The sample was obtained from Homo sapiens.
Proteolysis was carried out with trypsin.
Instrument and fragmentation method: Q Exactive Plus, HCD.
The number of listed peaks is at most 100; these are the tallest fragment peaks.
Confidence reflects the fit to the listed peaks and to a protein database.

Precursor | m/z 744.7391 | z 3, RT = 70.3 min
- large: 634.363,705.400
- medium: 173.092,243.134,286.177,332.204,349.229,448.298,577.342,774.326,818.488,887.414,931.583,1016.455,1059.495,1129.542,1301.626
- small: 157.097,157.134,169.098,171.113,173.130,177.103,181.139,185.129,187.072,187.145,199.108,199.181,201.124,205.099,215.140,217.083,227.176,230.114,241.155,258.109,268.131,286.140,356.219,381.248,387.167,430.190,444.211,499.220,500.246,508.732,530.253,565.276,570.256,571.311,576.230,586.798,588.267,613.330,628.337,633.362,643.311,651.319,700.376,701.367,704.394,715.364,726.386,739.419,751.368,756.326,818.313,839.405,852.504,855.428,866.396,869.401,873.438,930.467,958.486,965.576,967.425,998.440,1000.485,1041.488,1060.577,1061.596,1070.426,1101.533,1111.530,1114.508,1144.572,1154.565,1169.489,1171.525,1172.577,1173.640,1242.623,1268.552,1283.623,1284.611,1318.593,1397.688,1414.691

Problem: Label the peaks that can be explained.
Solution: 181.14 (y1); 349.23 (y3); 448.30 (y4); 577.34 (y5); 634.36 (y6); 705.40 (y7); 818.49 (y8); 173.09 (b2); 286.18 (b3); 571.31 (b6); 628.34 (b7); 715.36 (b8); 873.44 (b10); 930.47 (b11); 1059.50 (b12); 1172.58 (b13); 1301.63 (b14); 1414.69 (b15); 332.20 (y3-NH3); 855.43 (b10-H2O); 1041.49 (b12-H2O); 1154.57 (b13-H2O); 1283.62 (b14-H2O); 157.13 (int(AL-CO)); 169.10 (int(PA)); 171.11 (int(PT-CO)); 185.13 (int(AL)); 187.07 (int(GE)); 199.11 (int(PT)); 199.18 (int(LL-CO)); 215.14 (int(EL-CO)); 227.18 (int(LL)); 243.13 (int(EL)); 258.11 (int(AGE)); 268.13 (int(PTS-H2O)); 286.14 (int(PTS)); 356.22 (int(LEL))

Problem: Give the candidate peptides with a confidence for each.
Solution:
1. TALPTSGSSAGELELLAGEVPAR[Label:13C(6)] - 90%

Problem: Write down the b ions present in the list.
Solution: b2, b3, b6, b7, b8, b10, b11, b12, b13, b14 and b15.

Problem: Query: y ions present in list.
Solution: y1, y3, y4, y5, y6, y7 and y8.